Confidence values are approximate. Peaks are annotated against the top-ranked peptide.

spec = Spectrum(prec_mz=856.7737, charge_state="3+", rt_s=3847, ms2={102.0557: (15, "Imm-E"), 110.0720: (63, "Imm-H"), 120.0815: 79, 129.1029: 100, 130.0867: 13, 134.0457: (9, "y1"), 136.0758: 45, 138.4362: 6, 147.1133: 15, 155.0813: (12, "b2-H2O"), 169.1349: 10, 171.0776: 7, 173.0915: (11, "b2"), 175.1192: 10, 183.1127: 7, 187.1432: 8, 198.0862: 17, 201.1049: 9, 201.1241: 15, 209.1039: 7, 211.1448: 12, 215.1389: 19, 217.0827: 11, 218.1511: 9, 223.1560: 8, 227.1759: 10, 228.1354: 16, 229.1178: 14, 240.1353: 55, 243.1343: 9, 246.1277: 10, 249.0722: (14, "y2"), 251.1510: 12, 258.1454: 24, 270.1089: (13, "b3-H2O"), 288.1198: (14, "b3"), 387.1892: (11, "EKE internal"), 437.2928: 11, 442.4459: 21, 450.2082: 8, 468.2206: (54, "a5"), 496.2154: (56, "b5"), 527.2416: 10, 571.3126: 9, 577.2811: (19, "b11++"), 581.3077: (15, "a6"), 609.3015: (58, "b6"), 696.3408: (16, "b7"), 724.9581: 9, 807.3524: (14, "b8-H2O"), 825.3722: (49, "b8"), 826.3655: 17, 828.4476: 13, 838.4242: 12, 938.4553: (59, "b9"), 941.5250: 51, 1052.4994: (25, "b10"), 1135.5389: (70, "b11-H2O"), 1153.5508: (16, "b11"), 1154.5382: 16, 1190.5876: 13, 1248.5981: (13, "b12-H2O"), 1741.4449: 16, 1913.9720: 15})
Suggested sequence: ATDAHISEINTILAEKEKEILDD [99%]
Modified residues: none | Error: +1.0 ppm | Explained intensity: 45% | Bond coverage: 11 of 22 | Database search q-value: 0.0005

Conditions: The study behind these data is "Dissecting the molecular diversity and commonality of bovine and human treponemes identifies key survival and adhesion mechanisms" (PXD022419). The proteins underwent trypsin digestion. For these measurements the instrument was Q Exactive.